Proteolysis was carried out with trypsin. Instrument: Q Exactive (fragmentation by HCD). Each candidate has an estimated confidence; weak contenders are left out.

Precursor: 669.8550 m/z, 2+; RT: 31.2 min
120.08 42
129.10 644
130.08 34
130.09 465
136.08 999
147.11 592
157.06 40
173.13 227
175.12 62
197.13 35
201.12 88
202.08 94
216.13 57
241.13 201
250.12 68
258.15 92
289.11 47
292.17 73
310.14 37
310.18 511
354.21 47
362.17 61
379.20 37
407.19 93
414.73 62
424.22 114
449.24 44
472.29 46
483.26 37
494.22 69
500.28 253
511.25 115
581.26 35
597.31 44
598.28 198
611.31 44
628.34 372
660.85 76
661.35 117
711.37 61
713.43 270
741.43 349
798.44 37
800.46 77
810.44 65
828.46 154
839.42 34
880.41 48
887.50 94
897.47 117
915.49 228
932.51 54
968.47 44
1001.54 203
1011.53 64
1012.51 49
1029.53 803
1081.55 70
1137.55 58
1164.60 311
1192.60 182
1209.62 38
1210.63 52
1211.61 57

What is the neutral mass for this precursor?
Computed: 1337.695 Da. Method: (m/z − 1.00728) × 2.

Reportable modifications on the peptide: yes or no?
The answer is no.

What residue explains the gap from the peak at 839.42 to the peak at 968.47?
Measured gap 129.05 versus residue mass 129.04: a match to glutamate (E).

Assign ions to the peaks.
y1 +K (147.11); y2 +Y (310.18); y3 +N (424.22); y4 +S (511.25); y5 +S (598.28); y6 +I (711.37); y7 +Q (839.42); y8 +E (968.47); y9 +L (1081.55); b2 +TR (258.15); b4 +LE (500.28); b5 +Q (628.34); b6 +I (741.43); b7 +S (828.46); b7++ (414.73); b8 +S (915.49); b9 +N (1029.53); b10 +Y (1192.60); y1-H2O (129.10); y1-NH3 (130.09); y2-H2O (292.17); y3-NH3 (407.19); y4-NH3 (494.22); y5-NH3 (581.26); b2-NH3 (241.13); b3-NH3 (354.21); b4-NH3 (483.26); b5-NH3 (611.31); b7-H2O (810.44); b8-H2O (897.47); b9-H2O (1011.53); b9-NH3 (1012.51); a4 (472.29); a6 (713.43); a7 (800.46); a8 (887.50); a9 (1001.54); a10 (1164.60); precursor-H2O++ (660.85); precursor-NH3++ (661.35); internal IS-CO (173.13); internal IS (201.12); internal SN (202.08); internal SSN (289.11); Imm-Y (136.08)

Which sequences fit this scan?
1) TRLEQISSNYK, probability 99%

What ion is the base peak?
Peak at m/z 136.08, assigned Imm-Y: the immonium ion of tyrosine.

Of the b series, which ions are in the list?
b2, b4, b5, b6, b7, b8, b9 and b10.

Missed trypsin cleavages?
The chain stayed uncut after R2, which makes 1.

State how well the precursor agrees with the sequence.
The calculated m/z is 669.8542, so the error is +1.1 ppm.